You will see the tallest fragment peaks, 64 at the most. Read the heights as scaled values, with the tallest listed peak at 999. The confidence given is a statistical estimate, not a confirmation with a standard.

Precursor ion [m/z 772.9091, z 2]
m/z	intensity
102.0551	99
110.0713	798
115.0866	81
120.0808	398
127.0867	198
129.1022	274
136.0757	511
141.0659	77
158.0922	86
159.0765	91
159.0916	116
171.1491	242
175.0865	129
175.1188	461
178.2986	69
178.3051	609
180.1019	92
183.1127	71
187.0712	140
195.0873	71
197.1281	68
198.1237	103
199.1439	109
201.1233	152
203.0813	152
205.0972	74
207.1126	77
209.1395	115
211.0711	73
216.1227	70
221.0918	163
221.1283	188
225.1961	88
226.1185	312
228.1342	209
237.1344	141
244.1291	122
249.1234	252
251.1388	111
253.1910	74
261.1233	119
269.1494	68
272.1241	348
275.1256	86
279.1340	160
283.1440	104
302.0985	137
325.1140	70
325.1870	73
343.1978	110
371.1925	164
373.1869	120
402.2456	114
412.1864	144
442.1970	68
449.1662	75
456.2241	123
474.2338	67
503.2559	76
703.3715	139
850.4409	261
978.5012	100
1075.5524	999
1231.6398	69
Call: VVDGVPQFTVAQER
Confidence: firm, 99%
Chemical formula: C68H109N19O22 | Theoretical neutral mass: 1543.7995 Da | Precursor mass error: +2.7 ppm | Intensity explained: 35% | Bonds covered: 9 of 13 | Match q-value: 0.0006 | Stretches of unproven order: T9-V10, A11-E13
Explained peaks: 102.0551 [immonium E], 120.0808 [immonium F], 158.0922 [y1-NH3], 171.1491 [a2], 175.1188 [y1], 199.1439 [b2], 272.1241 [internal VDG], 325.1870 [internal VPQ], 343.1978 [a4], 371.1925 [b4], 373.1869 [internal PQF], 474.2338 [internal PQFT], 503.2559 [y4], 703.3715 [y6], 850.4409 [y7], 978.5012 [y8], 1075.5524 [y9], 1231.6398 [y11]

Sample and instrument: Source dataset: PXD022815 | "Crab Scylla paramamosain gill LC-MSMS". Sample species: Scylla paramamosain. Proteolytic enzyme: trypsin. Spectra were acquired by HCD fragmentation; the instrument was Orbitrap Fusion Lumos.